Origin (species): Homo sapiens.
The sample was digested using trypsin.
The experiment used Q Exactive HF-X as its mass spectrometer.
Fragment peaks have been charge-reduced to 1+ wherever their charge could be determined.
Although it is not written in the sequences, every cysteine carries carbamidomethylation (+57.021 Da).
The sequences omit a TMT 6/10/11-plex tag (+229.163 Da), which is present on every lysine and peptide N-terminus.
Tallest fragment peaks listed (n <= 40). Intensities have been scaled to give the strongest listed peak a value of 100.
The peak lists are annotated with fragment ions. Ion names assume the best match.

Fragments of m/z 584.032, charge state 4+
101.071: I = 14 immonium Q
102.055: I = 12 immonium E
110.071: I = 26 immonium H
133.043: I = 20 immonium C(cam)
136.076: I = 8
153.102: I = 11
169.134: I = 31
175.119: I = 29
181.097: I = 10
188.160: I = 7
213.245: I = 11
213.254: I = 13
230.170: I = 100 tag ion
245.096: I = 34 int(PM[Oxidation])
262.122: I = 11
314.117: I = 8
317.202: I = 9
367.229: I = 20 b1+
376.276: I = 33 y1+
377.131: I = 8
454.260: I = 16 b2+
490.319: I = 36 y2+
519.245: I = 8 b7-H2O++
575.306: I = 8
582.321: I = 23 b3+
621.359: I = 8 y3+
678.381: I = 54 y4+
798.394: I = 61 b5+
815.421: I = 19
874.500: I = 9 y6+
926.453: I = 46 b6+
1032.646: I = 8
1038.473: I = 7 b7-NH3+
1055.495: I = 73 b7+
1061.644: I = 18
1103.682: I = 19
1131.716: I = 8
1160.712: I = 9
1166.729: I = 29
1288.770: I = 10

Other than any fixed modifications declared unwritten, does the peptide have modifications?
Yes - oxidation on M9.

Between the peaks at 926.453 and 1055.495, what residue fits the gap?
With a residue mass of 129.043, glutamate (E) matches the gap of 129.042.

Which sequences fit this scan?
HSQTDQEPM[Oxidation]CPVGMNK, probability 0.99

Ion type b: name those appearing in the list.
b1, b2, b3, b5, b6 and b7.

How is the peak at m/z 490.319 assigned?
m/z 490.319 is due to y2+, that is, the last 2 residues (NK), charge 1+.